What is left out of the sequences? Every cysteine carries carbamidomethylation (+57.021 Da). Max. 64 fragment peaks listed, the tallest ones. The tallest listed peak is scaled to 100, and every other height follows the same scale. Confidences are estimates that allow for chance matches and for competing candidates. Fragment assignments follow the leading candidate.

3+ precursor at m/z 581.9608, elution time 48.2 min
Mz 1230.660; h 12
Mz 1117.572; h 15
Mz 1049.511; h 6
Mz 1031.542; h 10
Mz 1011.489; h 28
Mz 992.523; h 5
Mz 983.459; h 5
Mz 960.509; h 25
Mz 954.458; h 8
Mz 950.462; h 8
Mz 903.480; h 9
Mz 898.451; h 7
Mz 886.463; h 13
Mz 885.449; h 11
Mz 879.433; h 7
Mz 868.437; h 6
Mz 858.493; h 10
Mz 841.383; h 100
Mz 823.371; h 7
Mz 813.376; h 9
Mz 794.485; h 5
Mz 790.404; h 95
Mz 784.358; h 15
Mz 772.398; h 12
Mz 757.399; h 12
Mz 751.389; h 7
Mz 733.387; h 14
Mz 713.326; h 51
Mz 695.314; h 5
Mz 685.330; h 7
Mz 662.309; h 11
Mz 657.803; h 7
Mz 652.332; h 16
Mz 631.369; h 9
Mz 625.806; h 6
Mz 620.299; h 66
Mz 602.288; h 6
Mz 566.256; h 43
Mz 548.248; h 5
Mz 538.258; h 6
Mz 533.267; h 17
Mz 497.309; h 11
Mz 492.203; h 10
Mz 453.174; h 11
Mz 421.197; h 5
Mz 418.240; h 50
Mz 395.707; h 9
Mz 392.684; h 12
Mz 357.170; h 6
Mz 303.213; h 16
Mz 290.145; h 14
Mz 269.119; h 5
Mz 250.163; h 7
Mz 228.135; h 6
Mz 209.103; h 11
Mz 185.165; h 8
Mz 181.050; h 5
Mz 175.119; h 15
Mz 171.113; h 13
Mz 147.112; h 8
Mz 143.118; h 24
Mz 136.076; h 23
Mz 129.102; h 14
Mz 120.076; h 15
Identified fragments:
147.11,y1 +K
303.21,y2 +R
418.24,y3 +D
533.27,y4 +N(+0.98)
620.30,y5 +S
733.39,y6 +I
790.40,y7 +G
395.71,y7 2+
903.48,y8 +I
960.51,y9 +G
1031.54,y10 +A
209.10,b2 +HA
453.17,b4 +ED
566.26,b5 +L
713.33,b6 +F
357.17,b6 2+
784.36,b7 +A
392.68,b7 2+
841.38,b8 +G
421.20,b8 2+
954.46,b9 +I
1011.49,b10 +G
129.10,y1-H2O
602.29,y5-H2O
772.40,y7-H2O
886.46,y8-NH3
548.25,b5-H2O
695.31,b6-H2O
823.37,b8-H2O
538.26,a5
685.33,a6
143.12,int. GI-CO
171.11,int. GI
228.14,int. GIG
Likeliest peptide: HAEDLFAGIGISN(+0.98)DRK
Match confidence: almost certain
Competing matches: none found
Modified residues: deamidation on N13
Precursor mass error: +1.0 ppm
From protein: Eukaryotic translation initiation factor 3 subunit J (HCR1, A0A8S8ZQS6)
Protein positions: 120-135
Measured neutral mass: 1742.861 Da

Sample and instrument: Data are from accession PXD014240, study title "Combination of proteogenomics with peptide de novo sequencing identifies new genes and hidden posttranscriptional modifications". The sample originates from Sordaria macrospora. The sample: strain: R19027 (wild type); genotype: wild type; genome: PRJNA391581; material: mycelium; time: 7 days; medium: BMM liquid medium; method: trypsin digestion, pH 8. Protease used: trypsin.